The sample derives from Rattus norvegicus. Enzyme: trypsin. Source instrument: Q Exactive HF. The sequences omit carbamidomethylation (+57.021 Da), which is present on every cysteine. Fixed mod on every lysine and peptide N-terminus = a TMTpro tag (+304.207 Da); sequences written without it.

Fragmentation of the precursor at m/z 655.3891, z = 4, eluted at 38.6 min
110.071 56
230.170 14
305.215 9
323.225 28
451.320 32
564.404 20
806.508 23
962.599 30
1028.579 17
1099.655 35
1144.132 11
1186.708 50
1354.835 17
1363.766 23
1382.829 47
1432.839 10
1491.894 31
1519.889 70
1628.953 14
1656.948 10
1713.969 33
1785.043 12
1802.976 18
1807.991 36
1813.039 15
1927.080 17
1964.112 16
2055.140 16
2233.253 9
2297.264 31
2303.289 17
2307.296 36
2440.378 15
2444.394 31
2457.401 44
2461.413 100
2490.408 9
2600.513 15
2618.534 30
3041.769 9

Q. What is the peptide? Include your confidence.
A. GATYGKPVHHGVNQLK
Probability: 99%
Lower-ranked matches: none in contention

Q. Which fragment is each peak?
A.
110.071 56 imm H
230.170 14 n/a
305.215 9 intact tag
323.225 28 n/a
451.320 32 y1
564.404 20 y2
806.508 23 y4
962.599 30 y6
1028.579 17 n/a
1099.655 35 y7
1144.132 11 n/a
1186.708 50 b6
1354.835 17 a8
1363.766 23 n/a
1382.829 47 b8
1432.839 10 y10
1491.894 31 a9
1519.889 70 b9
1628.953 14 a10
1656.948 10 b10
1713.969 33 b11
1785.043 12 a12
1802.976 18 n/a
1807.991 36 n/a
1813.039 15 b12
1927.080 17 b13
1964.112 16 n/a
2055.140 16 b14
2233.253 9 n/a
2297.264 31 n/a
2303.289 17 n/a
2307.296 36 n/a
2440.378 15 n/a
2444.394 31 n/a
2457.401 44 n/a
2461.413 100 n/a
2490.408 9 n/a
2600.513 15 n/a
2618.534 30 p
3041.769 9 n/a

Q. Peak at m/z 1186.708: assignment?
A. The identity of the m/z 1186.708 peak is b6: the first 6 residues (GATYGK), charge 1+.

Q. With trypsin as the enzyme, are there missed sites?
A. None were missed.